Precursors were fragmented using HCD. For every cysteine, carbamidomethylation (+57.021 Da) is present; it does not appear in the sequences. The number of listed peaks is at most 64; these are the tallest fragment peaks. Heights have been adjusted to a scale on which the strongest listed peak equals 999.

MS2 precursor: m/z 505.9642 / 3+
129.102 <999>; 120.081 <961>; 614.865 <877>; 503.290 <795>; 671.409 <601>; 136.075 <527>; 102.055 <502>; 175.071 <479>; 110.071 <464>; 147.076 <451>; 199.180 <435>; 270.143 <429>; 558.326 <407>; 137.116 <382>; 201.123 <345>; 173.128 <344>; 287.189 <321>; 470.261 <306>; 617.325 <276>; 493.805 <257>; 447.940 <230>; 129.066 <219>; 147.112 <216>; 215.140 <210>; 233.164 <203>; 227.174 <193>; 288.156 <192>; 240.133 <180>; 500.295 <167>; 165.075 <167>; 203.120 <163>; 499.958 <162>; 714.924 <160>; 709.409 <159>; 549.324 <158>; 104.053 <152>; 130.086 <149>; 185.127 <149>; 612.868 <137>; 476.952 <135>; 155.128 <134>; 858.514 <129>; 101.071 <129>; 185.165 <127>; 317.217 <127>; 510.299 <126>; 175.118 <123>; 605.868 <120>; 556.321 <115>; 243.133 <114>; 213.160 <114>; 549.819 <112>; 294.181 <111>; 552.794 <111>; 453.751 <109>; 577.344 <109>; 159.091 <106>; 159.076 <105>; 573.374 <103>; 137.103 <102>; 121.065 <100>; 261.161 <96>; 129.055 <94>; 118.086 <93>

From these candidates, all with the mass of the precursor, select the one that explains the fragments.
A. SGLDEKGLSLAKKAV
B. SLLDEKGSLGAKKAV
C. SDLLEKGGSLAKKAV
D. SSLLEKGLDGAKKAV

D. For the b and y ions, the match counts are 3 for A, 6 for B, 3 for C and 12 for D.

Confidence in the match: almost certain
Fragment assignments: y(1) 118.086, y(3) 317.217, y(6) 573.374, y(6)^2 287.189, y(9) 858.514, y(10)^2 493.805, y(11)^2 558.326, y(12)^2 614.865, y(13)^2 671.409, y(13)^3 447.940, y(14)^2 714.924, y(14)^3 476.952, b(2) 175.071, b(3) 288.156, y(11)-18^2 549.324, y(12)-18^2 605.868, b(3)-18 270.143, a(2) 147.076, p-18^3 499.958, immonium E 102.055, p-18^3 13C 500.295